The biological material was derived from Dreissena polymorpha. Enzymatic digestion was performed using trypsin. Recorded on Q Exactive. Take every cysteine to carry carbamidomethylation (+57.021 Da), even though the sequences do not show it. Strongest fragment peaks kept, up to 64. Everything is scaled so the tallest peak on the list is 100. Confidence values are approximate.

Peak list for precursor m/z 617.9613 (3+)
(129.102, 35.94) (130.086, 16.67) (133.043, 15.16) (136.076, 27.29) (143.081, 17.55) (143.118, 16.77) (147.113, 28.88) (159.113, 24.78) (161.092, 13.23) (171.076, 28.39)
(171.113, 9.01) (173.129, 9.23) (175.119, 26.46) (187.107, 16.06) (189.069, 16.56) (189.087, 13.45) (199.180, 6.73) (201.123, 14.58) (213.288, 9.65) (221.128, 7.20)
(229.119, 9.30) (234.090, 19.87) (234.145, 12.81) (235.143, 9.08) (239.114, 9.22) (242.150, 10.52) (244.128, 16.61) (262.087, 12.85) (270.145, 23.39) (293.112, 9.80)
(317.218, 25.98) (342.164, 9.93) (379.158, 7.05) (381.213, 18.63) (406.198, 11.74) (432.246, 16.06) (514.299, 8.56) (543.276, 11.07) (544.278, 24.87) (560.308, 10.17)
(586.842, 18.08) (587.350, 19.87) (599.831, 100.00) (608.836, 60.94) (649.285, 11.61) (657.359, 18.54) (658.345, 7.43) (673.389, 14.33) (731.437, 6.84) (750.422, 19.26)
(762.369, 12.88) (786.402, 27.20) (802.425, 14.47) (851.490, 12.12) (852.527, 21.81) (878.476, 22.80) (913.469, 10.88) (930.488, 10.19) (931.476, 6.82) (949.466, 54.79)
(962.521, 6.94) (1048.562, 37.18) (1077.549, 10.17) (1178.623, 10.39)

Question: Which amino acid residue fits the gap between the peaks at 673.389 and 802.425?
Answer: The gap is 129.036, which matches glutamate (E), residue mass 129.043.

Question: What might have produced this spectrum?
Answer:
* CTFQHTFQELQDGLK: 0.99

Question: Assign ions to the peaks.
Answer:
* 129.102 = y1-18
* 147.113 = y1
* 317.218 = y3
* 159.113 = y3(2+)
* 234.090 = a2
* 130.086 = y1-17
* 432.246 = y4
* 133.043 = a1
* 802.425 = y7
* 673.389 = y6
* 262.087 = b2
* 543.276 = y5-17
* 913.469 = y8-17
* 1178.623 = y10
* 930.488 = y8
* 560.308 = y5
* 1077.549 = y9
* 658.345 = y11(2+)
* 379.158 = b6-18(2+)
Likely interfering peptide: STVYEIYFSK (2+), giving b2 189.087, y2 234.145, y3 381.213, y4 544.278, y5 657.359, y6 786.402, y7 949.466